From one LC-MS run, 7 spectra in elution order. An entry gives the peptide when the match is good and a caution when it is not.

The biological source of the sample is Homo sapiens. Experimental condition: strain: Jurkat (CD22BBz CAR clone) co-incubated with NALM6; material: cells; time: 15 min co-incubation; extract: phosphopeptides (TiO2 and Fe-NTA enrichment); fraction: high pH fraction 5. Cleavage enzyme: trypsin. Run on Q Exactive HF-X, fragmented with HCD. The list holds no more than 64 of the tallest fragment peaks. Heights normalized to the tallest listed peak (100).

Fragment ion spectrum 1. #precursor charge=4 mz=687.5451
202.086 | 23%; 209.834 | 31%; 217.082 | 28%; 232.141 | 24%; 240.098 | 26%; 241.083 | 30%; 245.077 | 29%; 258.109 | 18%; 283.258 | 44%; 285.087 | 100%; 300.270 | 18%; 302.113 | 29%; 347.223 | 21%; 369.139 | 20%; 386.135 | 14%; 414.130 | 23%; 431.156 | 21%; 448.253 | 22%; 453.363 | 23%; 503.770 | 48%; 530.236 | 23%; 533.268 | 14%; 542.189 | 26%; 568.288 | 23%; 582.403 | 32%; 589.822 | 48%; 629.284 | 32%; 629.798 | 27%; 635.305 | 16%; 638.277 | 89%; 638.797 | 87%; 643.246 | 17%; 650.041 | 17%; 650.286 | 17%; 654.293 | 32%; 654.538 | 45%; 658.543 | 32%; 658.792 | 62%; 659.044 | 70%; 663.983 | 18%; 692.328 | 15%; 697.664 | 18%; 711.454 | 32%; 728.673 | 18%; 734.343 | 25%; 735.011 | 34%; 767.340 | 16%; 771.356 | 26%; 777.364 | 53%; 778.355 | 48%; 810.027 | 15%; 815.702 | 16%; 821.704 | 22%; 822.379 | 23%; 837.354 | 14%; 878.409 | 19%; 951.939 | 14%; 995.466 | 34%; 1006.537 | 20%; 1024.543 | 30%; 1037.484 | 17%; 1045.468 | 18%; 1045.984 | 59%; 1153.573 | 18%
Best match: WDEQTSNTK(+4)GDDDEES(ph)DEEAVK(+4)K(+4), 95%
Intensity explained: 24%; Residues the ladder does not order: W1-D2, Q4-D17, A20-V21
Ions assigned:
m/z 283.26: y2
m/z 302.11: b2
m/z 347.22: y6-H2O++
m/z 431.16: b3
m/z 448.25: y8-H3PO4++
m/z 453.36: y4
m/z 542.19: b4-NH3
m/z 582.40: y5
m/z 692.33: y12-H3PO4++
m/z 711.45: y6
m/z 778.36: y14-H3PO4++
m/z 951.94: y17-H3PO4++
m/z 995.47: y18-H3PO4++
m/z 1024.54: y9-H3PO4
m/z 1045.98: y19-H3PO4++
m/z 1153.57: y10-H3PO4

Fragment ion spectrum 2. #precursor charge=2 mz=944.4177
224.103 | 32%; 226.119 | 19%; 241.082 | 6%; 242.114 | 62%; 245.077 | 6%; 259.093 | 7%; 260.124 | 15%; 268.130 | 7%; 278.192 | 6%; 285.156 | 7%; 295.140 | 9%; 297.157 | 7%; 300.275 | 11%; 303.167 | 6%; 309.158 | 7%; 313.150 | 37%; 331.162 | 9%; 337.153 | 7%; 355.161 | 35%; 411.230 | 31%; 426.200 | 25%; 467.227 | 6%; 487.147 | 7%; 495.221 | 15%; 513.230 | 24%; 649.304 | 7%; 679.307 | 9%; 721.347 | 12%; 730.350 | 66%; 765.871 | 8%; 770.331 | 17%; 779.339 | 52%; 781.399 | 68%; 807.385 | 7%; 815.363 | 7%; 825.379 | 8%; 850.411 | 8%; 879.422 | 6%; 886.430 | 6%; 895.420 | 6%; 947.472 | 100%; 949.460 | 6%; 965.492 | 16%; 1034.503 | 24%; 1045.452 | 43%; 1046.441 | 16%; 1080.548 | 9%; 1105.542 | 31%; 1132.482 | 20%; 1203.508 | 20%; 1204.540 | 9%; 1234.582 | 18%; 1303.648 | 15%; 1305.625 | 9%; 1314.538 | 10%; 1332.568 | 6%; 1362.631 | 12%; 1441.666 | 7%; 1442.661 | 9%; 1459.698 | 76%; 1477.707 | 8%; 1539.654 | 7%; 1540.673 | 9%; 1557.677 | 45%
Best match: ASTAPGAEASPS(ph)PC(cam)ITER(+6), 99%
Intensity explained: 75%; Residues the ladder does not order: A1-T3, P5-A7, P11-S12, P13-I15, T16-R18
Ions assigned:
m/z 226.12: internal-APG
m/z 242.11: b3-H2O
m/z 260.12: b3
m/z 297.16: internal-APGA
m/z 303.17: a4
m/z 313.15: b4-H2O
m/z 331.16: b4
m/z 355.16: internal-PGAE
m/z 411.23: y3
m/z 426.20: internal-PGAEA
m/z 467.23: b6-H2O
m/z 513.23: internal-PGAEAS
m/z 730.35: y14-H3PO4++
m/z 765.87: y15-H3PO4++
m/z 770.33: y14-H2O++
m/z 779.34: y14++
m/z 781.40: y6
m/z 825.38: b10-H2O
m/z 850.41: y7-H3PO4
m/z 947.47: y8-H3PO4
m/z 1034.50: y9-H3PO4
m/z 1045.45: y8
m/z 1105.54: y10-H3PO4
m/z 1132.48: y9
m/z 1203.51: y10
m/z 1234.58: y11-H3PO4
m/z 1305.63: y12-H3PO4
m/z 1332.57: y11
m/z 1362.63: y13-H3PO4
m/z 1459.70: y14-H3PO4
m/z 1539.65: y14-H2O
m/z 1557.68: y14

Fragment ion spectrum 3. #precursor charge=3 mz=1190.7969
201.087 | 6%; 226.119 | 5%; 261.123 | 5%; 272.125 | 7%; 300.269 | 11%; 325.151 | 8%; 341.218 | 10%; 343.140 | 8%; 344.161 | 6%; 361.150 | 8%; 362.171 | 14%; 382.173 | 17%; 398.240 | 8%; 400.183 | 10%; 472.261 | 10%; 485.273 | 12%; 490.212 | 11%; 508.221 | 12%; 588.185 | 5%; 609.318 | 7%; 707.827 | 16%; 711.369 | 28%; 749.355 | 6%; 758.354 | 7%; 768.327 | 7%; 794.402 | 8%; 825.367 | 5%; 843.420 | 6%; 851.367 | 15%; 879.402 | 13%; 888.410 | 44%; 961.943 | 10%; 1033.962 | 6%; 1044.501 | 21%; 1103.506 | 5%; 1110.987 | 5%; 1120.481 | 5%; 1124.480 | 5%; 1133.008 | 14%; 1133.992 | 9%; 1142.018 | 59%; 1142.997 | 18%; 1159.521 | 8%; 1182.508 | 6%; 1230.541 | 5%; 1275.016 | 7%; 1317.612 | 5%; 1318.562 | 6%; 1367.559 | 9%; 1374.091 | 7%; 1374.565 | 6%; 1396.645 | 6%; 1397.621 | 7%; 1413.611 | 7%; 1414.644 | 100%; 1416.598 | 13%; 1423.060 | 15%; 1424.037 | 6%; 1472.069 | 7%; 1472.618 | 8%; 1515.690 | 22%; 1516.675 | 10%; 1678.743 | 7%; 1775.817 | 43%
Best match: EAAAGIQWS(ph)EEET(ph)EDEEEEKEVT(ph)PESGPPK, 70%
Ions assigned:
m/z 201.09: b2
m/z 272.13: b3
m/z 325.15: b4-H2O
m/z 341.22: y3
m/z 382.17: b5-H2O
m/z 398.24: y4
m/z 400.18: b5
m/z 485.27: y5
m/z 711.37: y7
m/z 794.40: y8-H3PO4

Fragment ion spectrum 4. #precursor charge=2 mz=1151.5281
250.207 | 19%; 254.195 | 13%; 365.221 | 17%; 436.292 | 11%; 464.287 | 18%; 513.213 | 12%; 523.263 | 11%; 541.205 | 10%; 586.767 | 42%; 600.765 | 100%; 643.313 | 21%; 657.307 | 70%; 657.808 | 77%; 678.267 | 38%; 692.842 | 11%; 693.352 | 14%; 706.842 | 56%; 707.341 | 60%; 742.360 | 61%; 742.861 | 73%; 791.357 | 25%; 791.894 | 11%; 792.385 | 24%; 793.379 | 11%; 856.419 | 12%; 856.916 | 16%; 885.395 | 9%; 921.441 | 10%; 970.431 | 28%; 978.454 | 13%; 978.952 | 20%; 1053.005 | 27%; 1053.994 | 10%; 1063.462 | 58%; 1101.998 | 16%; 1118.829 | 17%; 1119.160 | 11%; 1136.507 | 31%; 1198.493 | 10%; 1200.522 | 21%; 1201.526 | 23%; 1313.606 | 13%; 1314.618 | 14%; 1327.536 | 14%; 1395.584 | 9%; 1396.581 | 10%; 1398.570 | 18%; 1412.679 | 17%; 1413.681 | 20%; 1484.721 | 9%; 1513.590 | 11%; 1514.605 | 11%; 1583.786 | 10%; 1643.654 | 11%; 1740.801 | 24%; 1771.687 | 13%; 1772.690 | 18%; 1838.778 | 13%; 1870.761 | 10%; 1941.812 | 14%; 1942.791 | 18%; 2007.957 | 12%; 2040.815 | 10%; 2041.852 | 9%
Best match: VPPGLPSSVYAPS(ph)PNSDDFNR(+6), 55%; alternatively VPPGLPSS(ph)VYAPSPNSDDFNR(+6), 15%
The peaks do not settle the modification site.
Ions assigned, taking the likeliest candidate:
m/z 436.29: a5
m/z 464.29: b5
m/z 970.43: y8
m/z 1053.01: y20-H3PO4++
m/z 1102.00: y20++
m/z 1136.51: y10-H3PO4
m/z 1314.62: b13-H2O
m/z 1740.80: y16-H3PO4
m/z 1838.78: y16
m/z 2007.96: y19-H3PO4

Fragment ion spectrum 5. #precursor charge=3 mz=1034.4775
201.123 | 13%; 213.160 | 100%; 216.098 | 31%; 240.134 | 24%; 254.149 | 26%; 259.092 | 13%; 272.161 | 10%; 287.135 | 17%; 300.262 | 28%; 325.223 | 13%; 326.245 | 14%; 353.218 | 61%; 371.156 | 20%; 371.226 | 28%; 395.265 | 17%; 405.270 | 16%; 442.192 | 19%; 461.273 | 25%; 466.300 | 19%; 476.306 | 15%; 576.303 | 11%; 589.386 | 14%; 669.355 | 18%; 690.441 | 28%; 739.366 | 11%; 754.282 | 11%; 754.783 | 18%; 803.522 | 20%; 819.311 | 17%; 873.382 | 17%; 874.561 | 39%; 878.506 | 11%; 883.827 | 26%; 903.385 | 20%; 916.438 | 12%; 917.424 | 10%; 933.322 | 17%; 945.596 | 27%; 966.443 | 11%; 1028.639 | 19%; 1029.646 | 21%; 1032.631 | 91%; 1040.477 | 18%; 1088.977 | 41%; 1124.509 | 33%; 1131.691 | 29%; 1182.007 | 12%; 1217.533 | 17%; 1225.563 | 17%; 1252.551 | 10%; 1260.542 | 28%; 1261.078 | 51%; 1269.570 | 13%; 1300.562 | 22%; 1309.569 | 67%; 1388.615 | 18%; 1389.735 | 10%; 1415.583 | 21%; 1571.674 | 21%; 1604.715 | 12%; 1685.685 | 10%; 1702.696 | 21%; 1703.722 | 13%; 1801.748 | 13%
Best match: VIISAPSADAPMFVMGVNHEK(+4)Y(ph)DNS(ph)LK(+4), 90%
Intensity explained: 32%; Residues the ladder does not order: V1-I2, S4-A5, P6-S7, D9-A10, P11-V14, G16-V17, N18-K27
Ions assigned:
m/z 213.16: b2
m/z 254.15: internal-ISA-H2O
m/z 272.16: internal-ISA
m/z 326.25: b3
m/z 371.16: internal-PSAD
m/z 395.27: b4-H2O
m/z 442.19: internal-PSADA
m/z 466.30: b5-H2O
m/z 1088.98: y17++
m/z 1182.01: y19++
m/z 1217.53: y20++
m/z 1300.56: y22-H2O++
m/z 1309.57: y22++
m/z 1388.62: y24++
m/z 1415.58: y10
m/z 1571.67: y12
m/z 1685.69: y13-NH3
m/z 1702.70: y13

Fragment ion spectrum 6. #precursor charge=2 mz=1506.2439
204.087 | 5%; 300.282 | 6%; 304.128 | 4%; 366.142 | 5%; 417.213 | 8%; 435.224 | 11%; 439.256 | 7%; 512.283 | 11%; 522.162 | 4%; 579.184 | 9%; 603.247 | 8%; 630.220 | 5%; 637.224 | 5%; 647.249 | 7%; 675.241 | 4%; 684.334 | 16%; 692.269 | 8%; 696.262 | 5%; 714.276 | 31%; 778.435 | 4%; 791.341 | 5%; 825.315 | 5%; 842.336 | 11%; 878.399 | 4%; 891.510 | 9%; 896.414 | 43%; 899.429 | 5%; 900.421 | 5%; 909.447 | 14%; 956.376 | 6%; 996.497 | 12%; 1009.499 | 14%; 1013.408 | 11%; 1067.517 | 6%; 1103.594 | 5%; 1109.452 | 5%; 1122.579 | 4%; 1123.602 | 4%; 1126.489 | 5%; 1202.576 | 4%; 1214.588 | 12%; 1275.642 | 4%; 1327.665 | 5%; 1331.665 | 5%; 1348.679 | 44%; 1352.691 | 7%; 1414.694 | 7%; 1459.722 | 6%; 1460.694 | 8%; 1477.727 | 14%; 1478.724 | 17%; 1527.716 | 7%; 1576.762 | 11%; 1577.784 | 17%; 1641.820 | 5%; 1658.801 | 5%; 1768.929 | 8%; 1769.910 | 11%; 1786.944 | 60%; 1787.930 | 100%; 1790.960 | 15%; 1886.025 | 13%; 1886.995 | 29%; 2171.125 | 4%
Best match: YASIC(triox)QQNGIVPIVEPEILPDGDHDLK, 90%
Intensity explained: 54%; Residues the ladder does not order: Y1-I4, C5-Q6, P12-I13, P16-E17, P20-D21, G22-D23, H24-K27
Ions assigned:
m/z 304.13: b3-H2O
m/z 417.21: b4-H2O
m/z 435.22: b4
m/z 439.26: internal-PIVE
m/z 512.28: y4
m/z 522.16: internal-C(triox)QQN
m/z 637.22: internal-PDGDHD
m/z 684.33: y6
m/z 696.26: b6-H2O
m/z 714.28: b6
m/z 825.32: b7-NH3
m/z 842.34: b7
m/z 878.40: y8-H2O
m/z 896.41: y8
m/z 956.38: b8
m/z 1009.50: y9
m/z 1013.41: b9
m/z 1109.45: b10-NH3
m/z 1122.58: y10
m/z 1126.49: b10
m/z 1331.67: y12-NH3
m/z 1348.68: y12
m/z 1459.72: y13-H2O
m/z 1460.69: y13-NH3
m/z 1477.73: y13
m/z 1478.72: y13 13C
m/z 1576.76: y14
m/z 1768.93: y16-H2O
m/z 1769.91: y16-NH3
m/z 1786.94: y16
m/z 1886.03: y17

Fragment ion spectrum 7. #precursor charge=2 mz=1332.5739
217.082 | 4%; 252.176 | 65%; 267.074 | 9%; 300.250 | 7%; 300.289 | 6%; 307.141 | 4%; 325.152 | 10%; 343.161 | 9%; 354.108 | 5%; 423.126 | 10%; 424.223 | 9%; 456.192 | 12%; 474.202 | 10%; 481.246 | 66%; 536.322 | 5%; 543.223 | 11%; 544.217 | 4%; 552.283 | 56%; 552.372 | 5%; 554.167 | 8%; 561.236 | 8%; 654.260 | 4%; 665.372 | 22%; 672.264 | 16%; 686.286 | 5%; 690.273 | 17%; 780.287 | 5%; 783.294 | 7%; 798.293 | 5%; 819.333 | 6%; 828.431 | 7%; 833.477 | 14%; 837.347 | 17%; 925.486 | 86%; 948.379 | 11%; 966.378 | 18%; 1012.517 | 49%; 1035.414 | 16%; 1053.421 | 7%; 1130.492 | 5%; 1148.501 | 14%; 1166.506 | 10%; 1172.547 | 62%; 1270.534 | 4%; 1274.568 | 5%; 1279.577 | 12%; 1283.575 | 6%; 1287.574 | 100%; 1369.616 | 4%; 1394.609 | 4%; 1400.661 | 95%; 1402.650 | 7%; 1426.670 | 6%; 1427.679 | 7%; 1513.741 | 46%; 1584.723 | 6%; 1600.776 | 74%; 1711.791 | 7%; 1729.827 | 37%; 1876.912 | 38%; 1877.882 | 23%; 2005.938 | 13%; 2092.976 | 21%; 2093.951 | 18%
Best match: S(ph)VSSMSEFESLLDC(cam)SPYLAGGDAR(+6), 60%; alternatively SVS(ph)SMSEFESLLDC(cam)SPYLAGGDAR(+6), 30%; alternatively SVSS(ph)MSEFESLLDC(cam)SPYLAGGDAR(+6), 10%
The peaks do not settle the modification site.
Ions assigned, taking the likeliest candidate:
m/z 217.08: internal-SE
m/z 252.18: y2
m/z 267.07: b2
m/z 343.16: b4-H3PO4
m/z 354.11: b3
m/z 423.13: b4-H2O
m/z 424.22: y4
m/z 474.20: b5-H3PO4
m/z 481.25: y5
m/z 552.28: y6
m/z 554.17: b5-H2O
m/z 561.24: b6-H3PO4
m/z 665.37: y7
m/z 690.27: b7-H3PO4
m/z 828.43: y8
m/z 837.35: b8-H3PO4
m/z 925.49: y9
m/z 966.38: b9-H3PO4
m/z 1012.52: y10
m/z 1053.42: b10-H3PO4
m/z 1166.51: b11-H3PO4
m/z 1172.55: y11
m/z 1270.53: y12-NH3
m/z 1279.58: b12-H3PO4
m/z 1283.58: p-H3PO4++
m/z 1287.57: y12
m/z 1394.61: b13-H3PO4
m/z 1400.66: y13
m/z 1513.74: y14
m/z 1600.78: y15
m/z 1711.79: y16-H2O
m/z 1729.83: y16
m/z 2005.94: y18
m/z 2092.98: y19